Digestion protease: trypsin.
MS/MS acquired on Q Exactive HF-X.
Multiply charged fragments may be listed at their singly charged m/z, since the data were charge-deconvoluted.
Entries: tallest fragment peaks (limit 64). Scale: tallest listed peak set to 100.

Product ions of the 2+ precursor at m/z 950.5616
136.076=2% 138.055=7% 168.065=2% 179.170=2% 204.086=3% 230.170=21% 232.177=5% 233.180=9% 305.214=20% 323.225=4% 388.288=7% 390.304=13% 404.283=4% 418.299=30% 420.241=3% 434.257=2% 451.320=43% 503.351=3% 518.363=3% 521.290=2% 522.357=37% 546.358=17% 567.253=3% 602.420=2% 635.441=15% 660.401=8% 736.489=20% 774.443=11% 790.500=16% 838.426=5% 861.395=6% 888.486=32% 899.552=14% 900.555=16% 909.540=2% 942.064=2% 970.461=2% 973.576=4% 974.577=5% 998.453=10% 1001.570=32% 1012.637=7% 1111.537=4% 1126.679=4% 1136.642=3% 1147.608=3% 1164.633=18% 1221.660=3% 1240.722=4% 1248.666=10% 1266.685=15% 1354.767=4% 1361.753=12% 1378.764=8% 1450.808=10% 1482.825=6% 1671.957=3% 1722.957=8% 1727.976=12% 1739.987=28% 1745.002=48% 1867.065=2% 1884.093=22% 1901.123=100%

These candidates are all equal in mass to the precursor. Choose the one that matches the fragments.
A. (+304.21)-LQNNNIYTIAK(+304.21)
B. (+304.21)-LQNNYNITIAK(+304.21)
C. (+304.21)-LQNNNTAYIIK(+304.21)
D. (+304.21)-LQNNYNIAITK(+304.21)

A; (+304.21)-LQNNNIYTIAK(+304.21). Matches among the b and y ions: 18 for A, 14 for B, 11 for C and 11 for D.

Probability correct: 0.99
Peak labels:
451.320: y1
522.357: y2
888.486: b5
1001.570: b6
418.299: b1
736.489: y4
305.214: cleaved tag
1164.633: b7
546.358: b2
900.555: y5 M+1
635.441: y3
899.552: y5
390.304: a1
774.443: b4
660.401: b3
1378.764: b9
1012.637: y6
1482.825: y10
1354.767: y9
1126.679: y7
1240.722: y8
973.576: a6
1136.642: a7
1147.608: b7-NH3
518.363: a2
136.076: immonium Y